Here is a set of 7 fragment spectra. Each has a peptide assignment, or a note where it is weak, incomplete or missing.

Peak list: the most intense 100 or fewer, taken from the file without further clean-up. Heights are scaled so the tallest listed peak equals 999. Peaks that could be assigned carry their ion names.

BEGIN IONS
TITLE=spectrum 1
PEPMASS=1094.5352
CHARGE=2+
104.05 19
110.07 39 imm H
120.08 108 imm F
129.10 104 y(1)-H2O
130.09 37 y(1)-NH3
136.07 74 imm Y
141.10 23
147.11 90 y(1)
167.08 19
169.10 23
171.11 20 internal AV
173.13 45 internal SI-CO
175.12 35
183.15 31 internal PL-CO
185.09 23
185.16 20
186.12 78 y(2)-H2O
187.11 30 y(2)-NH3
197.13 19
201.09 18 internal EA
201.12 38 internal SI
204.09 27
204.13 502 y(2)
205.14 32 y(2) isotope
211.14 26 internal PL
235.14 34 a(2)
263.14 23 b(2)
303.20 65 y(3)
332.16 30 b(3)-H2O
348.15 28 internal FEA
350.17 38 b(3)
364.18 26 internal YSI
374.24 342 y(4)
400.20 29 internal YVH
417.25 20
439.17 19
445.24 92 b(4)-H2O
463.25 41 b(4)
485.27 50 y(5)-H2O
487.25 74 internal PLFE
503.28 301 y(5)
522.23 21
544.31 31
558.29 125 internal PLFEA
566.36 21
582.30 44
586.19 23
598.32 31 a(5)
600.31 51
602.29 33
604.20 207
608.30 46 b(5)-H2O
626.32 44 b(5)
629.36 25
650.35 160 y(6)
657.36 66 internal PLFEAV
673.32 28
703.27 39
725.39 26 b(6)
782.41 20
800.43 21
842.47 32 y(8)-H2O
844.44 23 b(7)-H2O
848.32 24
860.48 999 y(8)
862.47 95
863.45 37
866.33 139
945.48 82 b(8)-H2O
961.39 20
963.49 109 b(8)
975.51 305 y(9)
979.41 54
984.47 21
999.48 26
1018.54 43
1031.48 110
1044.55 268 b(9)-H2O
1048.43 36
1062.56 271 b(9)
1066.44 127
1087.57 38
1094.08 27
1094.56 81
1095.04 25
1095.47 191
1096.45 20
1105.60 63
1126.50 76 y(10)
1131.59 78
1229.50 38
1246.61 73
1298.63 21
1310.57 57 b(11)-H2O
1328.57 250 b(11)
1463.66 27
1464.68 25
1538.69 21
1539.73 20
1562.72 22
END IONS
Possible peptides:
  VYSIYVHTVC(triox)DPLFEAVGK: 0.90
Precursor error: +0.0 ppm; From protein: Caveolin-1 (CAV1, Q03135); Protein's organism: Homo sapiens; Order not shown by the fragments: V1-Y2, H7-T8, P12-L13

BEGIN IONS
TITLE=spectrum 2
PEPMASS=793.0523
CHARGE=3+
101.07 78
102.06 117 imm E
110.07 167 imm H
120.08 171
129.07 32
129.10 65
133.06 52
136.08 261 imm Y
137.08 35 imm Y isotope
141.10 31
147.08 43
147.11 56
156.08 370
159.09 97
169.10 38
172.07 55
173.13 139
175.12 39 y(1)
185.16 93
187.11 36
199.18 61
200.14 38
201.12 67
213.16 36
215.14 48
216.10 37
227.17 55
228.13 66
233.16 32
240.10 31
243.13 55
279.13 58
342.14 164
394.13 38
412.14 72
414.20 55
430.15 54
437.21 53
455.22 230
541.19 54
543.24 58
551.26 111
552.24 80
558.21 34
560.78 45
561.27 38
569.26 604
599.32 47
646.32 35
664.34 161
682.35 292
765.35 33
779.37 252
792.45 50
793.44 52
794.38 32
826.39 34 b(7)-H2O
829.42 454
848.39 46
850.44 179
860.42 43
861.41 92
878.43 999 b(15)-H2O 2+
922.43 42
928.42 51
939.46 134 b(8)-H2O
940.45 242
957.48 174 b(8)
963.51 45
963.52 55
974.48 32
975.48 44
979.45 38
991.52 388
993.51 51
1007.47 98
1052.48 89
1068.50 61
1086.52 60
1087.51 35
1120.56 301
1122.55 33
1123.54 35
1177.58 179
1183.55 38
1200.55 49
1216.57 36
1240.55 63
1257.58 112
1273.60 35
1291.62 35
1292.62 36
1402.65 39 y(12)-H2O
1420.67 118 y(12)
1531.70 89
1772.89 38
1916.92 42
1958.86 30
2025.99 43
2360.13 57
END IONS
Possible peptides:
  ATEYLHELAEAEERMATEKR: 0.40
  SSIAADGEFLHELEEKM(ox)EVAR: 0.20
More than one peptide fits the precursor and some of the fragments.

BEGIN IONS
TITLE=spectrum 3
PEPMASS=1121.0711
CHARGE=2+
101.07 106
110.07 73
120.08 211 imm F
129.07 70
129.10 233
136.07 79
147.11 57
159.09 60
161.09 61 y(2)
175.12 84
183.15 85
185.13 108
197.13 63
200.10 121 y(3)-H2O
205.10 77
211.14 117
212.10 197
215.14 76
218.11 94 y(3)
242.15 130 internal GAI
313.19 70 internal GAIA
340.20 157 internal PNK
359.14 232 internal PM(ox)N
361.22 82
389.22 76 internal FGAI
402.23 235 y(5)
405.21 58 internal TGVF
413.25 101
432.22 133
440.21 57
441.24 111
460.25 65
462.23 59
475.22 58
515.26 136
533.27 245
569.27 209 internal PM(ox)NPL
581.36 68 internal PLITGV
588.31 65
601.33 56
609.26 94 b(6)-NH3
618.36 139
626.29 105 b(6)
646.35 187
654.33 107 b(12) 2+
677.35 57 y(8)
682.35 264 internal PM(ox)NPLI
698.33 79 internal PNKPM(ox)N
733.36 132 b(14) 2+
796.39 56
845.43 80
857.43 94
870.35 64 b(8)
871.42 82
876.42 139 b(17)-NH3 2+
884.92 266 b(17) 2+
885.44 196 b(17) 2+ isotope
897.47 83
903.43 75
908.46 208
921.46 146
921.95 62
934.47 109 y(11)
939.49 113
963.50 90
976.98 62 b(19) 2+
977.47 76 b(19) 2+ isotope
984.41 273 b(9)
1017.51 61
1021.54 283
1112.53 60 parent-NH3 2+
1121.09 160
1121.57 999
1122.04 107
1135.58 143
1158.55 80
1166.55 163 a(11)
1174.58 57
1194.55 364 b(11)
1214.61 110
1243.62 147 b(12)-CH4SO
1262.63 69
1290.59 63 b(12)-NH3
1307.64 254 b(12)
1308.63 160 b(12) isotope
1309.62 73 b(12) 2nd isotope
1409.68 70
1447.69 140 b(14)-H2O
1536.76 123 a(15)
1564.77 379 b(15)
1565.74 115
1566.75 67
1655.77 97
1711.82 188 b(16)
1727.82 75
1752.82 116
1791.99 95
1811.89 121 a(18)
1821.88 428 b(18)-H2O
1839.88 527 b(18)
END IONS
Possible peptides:
  GDNPNKPM(ox)NPLITGVFGAIAGAA: 0.99
Precursor error: +0.8 ppm; From protein: Tricarboxylate transport protein, mitochondrial (SLC25A1, P53007); Protein's organism: Homo sapiens; Order not shown by the fragments: G1-K6, P7-M8, P10-L11, T13-G14

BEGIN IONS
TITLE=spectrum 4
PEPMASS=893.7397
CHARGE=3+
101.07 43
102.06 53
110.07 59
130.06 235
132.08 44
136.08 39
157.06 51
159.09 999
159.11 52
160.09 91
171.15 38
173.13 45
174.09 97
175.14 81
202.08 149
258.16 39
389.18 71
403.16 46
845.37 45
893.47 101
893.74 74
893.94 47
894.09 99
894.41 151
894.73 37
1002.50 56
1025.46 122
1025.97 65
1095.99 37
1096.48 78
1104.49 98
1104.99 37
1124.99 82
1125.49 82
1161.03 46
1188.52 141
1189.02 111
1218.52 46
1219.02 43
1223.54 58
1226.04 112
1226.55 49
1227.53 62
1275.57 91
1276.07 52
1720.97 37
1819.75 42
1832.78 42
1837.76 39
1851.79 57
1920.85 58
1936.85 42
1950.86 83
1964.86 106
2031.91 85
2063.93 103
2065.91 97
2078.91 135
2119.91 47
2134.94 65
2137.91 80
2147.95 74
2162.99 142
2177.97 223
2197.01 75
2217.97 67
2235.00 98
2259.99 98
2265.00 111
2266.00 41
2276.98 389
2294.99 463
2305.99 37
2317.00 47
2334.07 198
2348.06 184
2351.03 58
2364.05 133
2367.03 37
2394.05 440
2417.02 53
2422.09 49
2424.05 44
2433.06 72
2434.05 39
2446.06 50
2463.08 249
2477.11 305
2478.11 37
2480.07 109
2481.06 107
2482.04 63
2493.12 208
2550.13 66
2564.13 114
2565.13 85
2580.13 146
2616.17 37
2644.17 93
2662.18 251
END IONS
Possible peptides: no peptide assigned

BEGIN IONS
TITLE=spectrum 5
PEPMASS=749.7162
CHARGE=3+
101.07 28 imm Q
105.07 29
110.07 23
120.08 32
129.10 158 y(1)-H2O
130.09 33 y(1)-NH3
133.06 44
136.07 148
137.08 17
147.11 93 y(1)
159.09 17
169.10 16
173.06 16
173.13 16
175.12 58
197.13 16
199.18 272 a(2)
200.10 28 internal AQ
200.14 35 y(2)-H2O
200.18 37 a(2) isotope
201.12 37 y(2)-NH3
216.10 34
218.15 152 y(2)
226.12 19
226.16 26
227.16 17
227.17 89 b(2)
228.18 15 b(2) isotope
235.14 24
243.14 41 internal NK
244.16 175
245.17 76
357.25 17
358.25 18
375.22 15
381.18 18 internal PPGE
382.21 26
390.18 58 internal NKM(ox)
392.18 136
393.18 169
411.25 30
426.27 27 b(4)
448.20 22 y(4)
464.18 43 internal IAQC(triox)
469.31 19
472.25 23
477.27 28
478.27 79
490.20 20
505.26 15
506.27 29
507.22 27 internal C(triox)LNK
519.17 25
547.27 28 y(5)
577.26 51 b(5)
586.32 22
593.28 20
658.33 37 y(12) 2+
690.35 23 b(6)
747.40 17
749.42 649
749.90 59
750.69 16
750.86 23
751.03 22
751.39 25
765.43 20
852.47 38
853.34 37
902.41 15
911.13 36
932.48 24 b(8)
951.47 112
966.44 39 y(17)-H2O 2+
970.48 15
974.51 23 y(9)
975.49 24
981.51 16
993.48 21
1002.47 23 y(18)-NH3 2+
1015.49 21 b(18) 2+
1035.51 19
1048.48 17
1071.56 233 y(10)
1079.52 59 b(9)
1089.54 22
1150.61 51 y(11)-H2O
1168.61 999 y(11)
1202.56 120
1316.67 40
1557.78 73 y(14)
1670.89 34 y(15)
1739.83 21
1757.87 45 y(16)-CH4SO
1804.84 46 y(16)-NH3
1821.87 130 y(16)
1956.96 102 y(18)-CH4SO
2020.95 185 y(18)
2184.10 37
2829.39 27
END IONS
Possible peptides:
  IIAQC(triox)LNKM(ox)PPGEIKVDDAK: 0.90
Precursor error: -0.8 ppm; From protein: NADH dehydrogenase [ubiquinone] iron-sulfur protein 2, mitochondrial (NDUFS2, O75306); Protein's organism: Homo sapiens; Order not shown by the fragments: A3-Q4, N7-K8, G12-K15

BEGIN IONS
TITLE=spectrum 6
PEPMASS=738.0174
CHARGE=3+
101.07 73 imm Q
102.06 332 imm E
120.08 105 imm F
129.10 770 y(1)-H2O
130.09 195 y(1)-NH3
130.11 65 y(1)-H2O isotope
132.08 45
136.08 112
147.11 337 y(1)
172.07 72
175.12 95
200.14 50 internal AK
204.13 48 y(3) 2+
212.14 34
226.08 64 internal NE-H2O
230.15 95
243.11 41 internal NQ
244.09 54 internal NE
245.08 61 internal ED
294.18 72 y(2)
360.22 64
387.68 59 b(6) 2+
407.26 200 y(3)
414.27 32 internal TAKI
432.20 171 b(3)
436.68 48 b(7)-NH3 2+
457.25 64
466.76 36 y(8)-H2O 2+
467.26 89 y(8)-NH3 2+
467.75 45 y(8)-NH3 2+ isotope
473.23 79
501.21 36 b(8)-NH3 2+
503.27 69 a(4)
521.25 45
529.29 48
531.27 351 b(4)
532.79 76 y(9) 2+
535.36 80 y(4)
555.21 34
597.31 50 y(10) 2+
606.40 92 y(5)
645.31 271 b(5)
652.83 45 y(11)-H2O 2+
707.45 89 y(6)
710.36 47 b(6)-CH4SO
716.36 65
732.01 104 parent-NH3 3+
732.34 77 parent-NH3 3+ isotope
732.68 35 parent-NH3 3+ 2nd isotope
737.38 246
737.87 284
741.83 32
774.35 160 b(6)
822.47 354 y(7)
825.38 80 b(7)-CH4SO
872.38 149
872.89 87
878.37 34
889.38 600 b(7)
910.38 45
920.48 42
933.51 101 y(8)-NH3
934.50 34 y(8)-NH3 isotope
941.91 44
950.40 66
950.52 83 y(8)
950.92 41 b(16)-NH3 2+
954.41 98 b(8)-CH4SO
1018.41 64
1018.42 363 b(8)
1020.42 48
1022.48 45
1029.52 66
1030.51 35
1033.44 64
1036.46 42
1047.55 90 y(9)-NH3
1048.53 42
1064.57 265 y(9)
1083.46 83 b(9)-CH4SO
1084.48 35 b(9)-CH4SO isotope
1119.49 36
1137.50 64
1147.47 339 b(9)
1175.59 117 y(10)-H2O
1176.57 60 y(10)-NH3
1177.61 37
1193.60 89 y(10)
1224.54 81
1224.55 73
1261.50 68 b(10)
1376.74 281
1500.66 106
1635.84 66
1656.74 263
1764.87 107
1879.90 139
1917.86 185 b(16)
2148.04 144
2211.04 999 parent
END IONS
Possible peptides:
  RQM(ox)VNEDEENQDTAKIFK picked at isotope +1: 0.99
From protein: Nexilin (NEXN, Q0ZGT2); Protein's organism: Homo sapiens; Order not shown by the fragments: R1-M3

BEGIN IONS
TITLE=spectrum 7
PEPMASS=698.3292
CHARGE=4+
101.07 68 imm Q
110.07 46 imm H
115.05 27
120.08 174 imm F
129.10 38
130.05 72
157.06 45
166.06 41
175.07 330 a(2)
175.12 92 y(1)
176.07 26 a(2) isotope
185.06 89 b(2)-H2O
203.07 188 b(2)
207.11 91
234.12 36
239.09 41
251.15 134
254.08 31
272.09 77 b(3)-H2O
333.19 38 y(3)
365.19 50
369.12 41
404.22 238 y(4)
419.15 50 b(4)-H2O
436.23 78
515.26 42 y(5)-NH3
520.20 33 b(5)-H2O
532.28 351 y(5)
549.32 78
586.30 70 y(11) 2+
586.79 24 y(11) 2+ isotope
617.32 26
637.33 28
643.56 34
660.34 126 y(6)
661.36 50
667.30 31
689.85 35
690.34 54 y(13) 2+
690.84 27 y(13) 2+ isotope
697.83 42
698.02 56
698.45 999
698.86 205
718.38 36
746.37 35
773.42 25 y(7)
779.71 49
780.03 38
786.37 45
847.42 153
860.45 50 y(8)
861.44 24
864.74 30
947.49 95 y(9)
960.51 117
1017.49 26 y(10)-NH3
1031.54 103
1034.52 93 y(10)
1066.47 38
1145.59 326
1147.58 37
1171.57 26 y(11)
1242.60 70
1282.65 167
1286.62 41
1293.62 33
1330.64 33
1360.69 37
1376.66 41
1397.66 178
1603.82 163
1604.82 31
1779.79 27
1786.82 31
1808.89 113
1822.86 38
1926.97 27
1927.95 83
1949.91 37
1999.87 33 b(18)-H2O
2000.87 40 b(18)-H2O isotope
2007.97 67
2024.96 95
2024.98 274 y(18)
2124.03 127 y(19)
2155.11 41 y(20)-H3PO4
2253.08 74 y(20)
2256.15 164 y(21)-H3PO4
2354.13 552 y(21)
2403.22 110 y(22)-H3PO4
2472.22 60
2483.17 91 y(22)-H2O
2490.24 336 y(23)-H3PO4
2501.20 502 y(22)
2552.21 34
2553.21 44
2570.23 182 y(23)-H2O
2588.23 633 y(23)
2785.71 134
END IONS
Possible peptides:
  DSSFTEVPRS(ph)PKHAHSSSLQQAASR: 0.70
  DSS(ph)FTEVPRSPKHAHSSSLQQAASR: 0.10
Same sequence; the site is what is uncertain.

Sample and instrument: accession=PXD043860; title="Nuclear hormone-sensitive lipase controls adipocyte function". Sample source (organism): Homo sapiens. The study asks how nuclear hormone-sensitive lipase (HSL) controls adipocyte function, including which nuclear proteins HSL interacts with. Proteomics was used to identify HSL protein-protein interaction partners in adipocytes. The protease used was trypsin. Recorded on Q Exactive. Fragment peaks have been charge-reduced to 1+ wherever their charge could be determined.